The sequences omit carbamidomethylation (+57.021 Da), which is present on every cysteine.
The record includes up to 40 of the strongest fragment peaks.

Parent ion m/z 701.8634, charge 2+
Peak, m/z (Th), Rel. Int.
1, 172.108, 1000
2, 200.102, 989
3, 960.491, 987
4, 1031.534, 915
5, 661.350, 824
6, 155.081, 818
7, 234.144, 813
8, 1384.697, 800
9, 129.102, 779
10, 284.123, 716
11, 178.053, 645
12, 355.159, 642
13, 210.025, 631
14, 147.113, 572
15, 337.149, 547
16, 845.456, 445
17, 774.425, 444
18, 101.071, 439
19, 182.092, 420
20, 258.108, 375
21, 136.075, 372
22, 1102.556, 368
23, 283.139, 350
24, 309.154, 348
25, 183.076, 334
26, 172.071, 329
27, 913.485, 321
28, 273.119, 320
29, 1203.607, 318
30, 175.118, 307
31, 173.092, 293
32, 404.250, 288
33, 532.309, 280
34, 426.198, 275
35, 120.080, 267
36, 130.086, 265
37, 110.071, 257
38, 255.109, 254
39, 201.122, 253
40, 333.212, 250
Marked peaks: [(101.07, "a1"), (129.10, "y1-H2O"), (130.09, "y1-NH3"), (147.11, "y1"), (155.08, "internal AT-H2O"), (172.11, "a2"), (173.09, "internal AT"), (182.09, "b2-H2O"), (183.08, "b2-NH3"), (200.10, "b2"), (234.14, "y2"), (258.11, "internal EQ"), (283.14, "b3-H2O"), (284.12, "b3-NH3"), (333.21, "y3"), (355.16, "b4-NH3"), (404.25, "y4"), (426.20, "b5-NH3"), (532.31, "y5"), (661.35, "y6"), (774.43, "y7"), (960.49, "y9"), (1031.53, "y10"), (1203.61, "y12")]
Proposed peptide: QATAADAIEQAVSK, probability 99%
PTMs: none; Formula: C58H99N17O23; Calculated mass: 1401.7100 Da; Mass error: +1.6 ppm; Share of listed intensity explained: 67%; Cleavages seen: 10 of 13; Specificity: one end was not made by the enzyme

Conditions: The proteins underwent trypsin digestion. Acquisition instrument: Orbitrap Fusion. These are deconvoluted peaks, so an ion of higher charge, the precursor included, can appear at its 1+ m/z.